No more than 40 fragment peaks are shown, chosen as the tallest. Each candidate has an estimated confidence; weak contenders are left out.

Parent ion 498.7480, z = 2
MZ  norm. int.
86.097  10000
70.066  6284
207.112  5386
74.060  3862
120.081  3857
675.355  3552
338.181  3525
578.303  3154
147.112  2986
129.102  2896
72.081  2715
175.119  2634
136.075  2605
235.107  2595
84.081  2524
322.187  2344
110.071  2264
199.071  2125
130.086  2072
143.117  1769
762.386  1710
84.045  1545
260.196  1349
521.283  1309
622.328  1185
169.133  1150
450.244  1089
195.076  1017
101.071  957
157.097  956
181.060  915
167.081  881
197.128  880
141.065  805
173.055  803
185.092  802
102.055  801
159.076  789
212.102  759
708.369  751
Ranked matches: {"SFSPGAGAFR": 0.99}
Modifications: none
Calculated monoisotopic mass: 995.4825 Da
Protein match: DnaJ homolog subfamily B member 2 (Dnajb2, Q9QYI5)
Location: 156-165
Organism: Mus musculus
Termini: one end was not made by the enzyme
Peak identities:
imm(P) 70.066
imm(F) 120.081
int SP-CO 157.097
int SP-H2O 167.081
y1 175.119
int SP 185.092
a2 207.112
b2 235.107
y2 322.187
y7^2 338.181
y4 450.244
y5 521.283
y6 578.303
y7 675.355
y8 762.386

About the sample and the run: Sample source (organism): Mus musculus. Recorded for this sample: genotype: wild type. The sample was digested using trypsin. How were the spectra acquired? On Q Exactive Plus, using HCD.